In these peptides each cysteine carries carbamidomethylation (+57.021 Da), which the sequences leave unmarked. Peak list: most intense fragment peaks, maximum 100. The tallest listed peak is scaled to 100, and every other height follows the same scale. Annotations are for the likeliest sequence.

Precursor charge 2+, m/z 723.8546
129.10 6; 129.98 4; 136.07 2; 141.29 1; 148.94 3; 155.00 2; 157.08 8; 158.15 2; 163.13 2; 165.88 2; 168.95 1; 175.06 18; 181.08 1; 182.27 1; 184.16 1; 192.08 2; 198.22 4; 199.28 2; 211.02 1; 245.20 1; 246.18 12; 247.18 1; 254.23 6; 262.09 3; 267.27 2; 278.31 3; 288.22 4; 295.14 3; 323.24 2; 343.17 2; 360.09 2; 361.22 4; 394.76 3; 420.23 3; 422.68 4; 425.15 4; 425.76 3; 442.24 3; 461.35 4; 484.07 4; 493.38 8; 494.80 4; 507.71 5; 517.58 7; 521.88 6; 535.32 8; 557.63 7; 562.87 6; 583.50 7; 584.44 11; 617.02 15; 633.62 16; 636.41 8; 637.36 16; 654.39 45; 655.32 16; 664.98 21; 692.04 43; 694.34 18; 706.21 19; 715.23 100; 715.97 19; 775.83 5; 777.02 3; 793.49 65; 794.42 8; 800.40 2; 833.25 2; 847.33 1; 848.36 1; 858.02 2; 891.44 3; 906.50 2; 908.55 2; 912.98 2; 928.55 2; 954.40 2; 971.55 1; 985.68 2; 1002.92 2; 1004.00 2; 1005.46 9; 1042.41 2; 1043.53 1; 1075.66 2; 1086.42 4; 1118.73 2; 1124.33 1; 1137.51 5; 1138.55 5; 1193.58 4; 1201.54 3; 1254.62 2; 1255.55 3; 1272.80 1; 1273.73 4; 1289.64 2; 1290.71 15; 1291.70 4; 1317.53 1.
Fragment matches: 129.10: a1; 157.08: y1-H2O; 175.06: y1; 254.23: b2; 262.09: y2; 361.22: y3; 442.24: b4; 493.38: b9++; 584.44: b11-H2O++; 636.41: b6-H2O; 637.36: b6-NH3; 654.39: b6; 655.32: b6 isotope; 715.23: precursor-H2O++; 793.49: y7; 794.42: y7 isotope; 891.44: y8-NH3; 1005.46: y9; 1086.42: b10; 1193.58: y11; 1254.62: b12-H2O; 1255.55: b12-NH3; 1273.73: y12-NH3; 1290.71: y12; 1291.70: y12 isotope
Match: RPGMPDHGHTVSR
How sure: 99%
PTMs: none; Precursor error: +0.0 ppm; Intensity explained: 52%; Stretches of unproven order: G3-M4, P5-D6, H7-H9

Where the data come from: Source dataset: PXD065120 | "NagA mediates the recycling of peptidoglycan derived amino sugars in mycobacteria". In terms of species, the sample is from Mycolicibacterium smegmatis. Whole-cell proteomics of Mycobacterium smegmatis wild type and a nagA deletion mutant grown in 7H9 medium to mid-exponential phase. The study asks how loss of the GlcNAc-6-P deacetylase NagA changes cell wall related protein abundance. The sample: material: whole cells; medium: Middlebrook 7H9; time: mid-exponential phase (OD600 0.8); genotype: wild type. Proteolysis was carried out with trypsin. Acquisition instrument: Orbitrap Fusion. Expect fragment mass errors of up to 0.5 m/z.